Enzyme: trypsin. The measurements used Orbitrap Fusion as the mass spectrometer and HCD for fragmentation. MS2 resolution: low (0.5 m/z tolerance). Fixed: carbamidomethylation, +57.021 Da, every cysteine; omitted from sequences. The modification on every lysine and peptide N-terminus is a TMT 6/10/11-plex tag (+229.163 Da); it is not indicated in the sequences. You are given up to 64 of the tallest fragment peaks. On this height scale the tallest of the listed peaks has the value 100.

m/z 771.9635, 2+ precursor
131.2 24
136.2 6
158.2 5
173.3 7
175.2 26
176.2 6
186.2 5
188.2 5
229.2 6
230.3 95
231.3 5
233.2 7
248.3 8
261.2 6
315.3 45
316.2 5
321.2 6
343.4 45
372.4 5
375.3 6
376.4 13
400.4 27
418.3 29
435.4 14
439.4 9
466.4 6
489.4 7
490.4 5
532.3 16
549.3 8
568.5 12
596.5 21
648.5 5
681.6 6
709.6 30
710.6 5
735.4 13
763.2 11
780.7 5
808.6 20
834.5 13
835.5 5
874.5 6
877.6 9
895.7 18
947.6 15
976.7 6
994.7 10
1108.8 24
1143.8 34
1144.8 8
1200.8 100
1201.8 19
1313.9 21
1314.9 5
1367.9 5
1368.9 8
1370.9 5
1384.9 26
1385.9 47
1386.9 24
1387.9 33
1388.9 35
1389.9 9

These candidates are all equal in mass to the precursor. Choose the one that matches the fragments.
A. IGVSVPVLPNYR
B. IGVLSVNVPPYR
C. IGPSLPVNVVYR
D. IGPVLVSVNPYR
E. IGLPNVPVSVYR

Option D, IGPVLVSVNPYR.

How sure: 0.99
Peaks accounted for:
136.2 imm. Y
158.2 y1-NH3
175.2 y1
315.3 a1
321.2 y2-NH3
343.4 b1
372.4 a2
400.4 b2
435.4 y3
532.3 y4-NH3
549.3 y4
568.5 a4
596.5 b4
648.5 y5
681.6 a5
709.6 b5
710.6 b5 isotope
735.4 y6
763.2 p-H2O^2+
780.7 a6
808.6 b6
834.5 y7
835.5 y7 isotope
877.6 b7-H2O
895.7 b7
947.6 y8
976.7 b8-H2O
994.7 b8
1108.8 b9
1143.8 y10
1144.8 y10 isotope
1200.8 y11
1201.8 y11 isotope
1368.9 b11